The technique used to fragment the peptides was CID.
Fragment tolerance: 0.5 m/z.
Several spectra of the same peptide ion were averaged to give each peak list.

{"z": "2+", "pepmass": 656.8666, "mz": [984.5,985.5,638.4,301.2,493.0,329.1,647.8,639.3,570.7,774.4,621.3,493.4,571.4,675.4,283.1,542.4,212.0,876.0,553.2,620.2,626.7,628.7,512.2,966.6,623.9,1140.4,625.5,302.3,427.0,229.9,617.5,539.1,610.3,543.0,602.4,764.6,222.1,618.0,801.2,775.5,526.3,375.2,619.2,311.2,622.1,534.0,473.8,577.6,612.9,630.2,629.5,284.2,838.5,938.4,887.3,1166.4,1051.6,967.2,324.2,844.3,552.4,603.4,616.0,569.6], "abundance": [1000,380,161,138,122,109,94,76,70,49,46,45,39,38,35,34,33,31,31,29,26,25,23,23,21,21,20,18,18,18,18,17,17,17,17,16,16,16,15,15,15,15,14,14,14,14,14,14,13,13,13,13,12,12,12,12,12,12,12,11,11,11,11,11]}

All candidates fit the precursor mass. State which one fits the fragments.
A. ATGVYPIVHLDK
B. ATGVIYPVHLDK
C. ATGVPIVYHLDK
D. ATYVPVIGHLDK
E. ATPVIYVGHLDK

Choice C (ATGVPIVYHLDK). A count of matched b and y ions gives 15 for A, 15 for B, 20 for C, 11 for D and 11 for E.

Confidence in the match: 99%
Peak annotations: 212.0 b3-H2O, 301.2 a4, 329.1 b4, 493.0 y8++, 512.2 y4, 542.4 y9++, 570.7 y10++, 620.2 b7-H2O, 638.4 b7, 639.3 b7 isotope, 647.8 precursor-H2O++, 675.4 y5, 774.4 y6, 775.5 y6 isotope, 966.6 y8-H2O, 984.5 y8, 985.5 y8 isotope